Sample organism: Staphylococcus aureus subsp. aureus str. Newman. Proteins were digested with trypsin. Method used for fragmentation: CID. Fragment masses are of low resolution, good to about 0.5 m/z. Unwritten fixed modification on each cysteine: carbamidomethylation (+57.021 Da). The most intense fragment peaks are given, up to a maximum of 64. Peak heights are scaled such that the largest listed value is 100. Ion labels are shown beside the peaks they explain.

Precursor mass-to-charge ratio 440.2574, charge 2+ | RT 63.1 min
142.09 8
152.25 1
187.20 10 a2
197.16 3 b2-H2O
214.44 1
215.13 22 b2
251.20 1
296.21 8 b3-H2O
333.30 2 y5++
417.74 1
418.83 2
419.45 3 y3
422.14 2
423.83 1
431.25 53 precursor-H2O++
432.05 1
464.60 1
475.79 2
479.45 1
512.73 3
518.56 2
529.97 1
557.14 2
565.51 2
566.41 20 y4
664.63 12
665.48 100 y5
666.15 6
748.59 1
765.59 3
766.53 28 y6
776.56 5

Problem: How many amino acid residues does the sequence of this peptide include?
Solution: A total of 7 residues.

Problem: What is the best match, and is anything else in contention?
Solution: ITVFTYK(+8.01) (98%)